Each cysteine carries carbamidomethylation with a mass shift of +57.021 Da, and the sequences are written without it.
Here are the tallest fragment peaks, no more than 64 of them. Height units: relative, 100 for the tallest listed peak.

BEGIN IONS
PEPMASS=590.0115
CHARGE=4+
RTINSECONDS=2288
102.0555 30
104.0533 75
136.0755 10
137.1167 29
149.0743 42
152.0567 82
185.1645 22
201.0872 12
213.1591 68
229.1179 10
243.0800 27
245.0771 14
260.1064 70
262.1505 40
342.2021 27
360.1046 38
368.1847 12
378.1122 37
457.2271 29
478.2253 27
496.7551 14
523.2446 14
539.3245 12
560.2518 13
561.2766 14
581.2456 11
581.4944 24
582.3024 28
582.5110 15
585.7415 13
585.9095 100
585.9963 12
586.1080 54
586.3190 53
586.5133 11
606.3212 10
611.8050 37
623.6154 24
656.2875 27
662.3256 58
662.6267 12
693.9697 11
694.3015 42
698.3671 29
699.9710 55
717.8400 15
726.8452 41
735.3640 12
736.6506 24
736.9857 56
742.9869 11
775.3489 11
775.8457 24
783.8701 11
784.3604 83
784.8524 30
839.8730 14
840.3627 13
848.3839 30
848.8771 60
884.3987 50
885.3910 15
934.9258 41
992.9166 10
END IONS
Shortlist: {"MQNDTAEN(deam)ETTEKEEKSESR": 0.98}
Modified residues: deamidation on N8
Formula: C91H149N27O44S
Monoisotopic mass: 2355.9972 Da
Share of listed intensity explained: 49%
Backbone bonds with an ion: 15 of 19
Order taken from the database: M1-Q2, N3-D4, K13-E14, S19-R20
Ions assigned:
m/z 784.3604: y13 2+
m/z 104.0533: immonium M
m/z 260.1064: b2
m/z 848.8771: y14 2+
m/z 662.3256: y11 2+
m/z 699.9710: y18 3+
m/z 884.3987: y15 2+
m/z 726.8452: y12 2+
m/z 934.9258: y16 2+
m/z 262.1505: y2
m/z 611.8050: y10 2+
m/z 102.0555: immonium E
m/z 243.0800: b2-NH3
m/z 478.2253: y4
m/z 656.2875: b17 3+
m/z 775.8457: y13-NH3 2+
m/z 623.6154: y16 3+
m/z 717.8400: y12-H2O 2+
m/z 245.0771: EN(deam) internal
m/z 839.8730: y14-H2O 2+
m/z 561.2766: y9 2+
m/z 523.2446: y13 3+
m/z 496.7551: y8 2+
m/z 585.7415: precursor-NH3 4+
m/z 840.3627: y14-NH3 2+
m/z 735.3640: y6
m/z 585.9963: precursor-NH3 4+ iso1
m/z 368.1847: y6 2+
m/z 201.0872: AE internal
m/z 775.3489: y13-H2O 2+
m/z 606.3212: y5

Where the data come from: Taxonomy: Homo sapiens. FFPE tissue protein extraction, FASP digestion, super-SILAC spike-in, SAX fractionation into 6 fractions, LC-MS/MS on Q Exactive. The sample: material: FFPE prostate tissue; extract: whole cell protein extract; method: super-SILAC spike-in, SAX fractionation, Q Exactive. Proteolysis was carried out with trypsin. Fragmentation was done with HCD.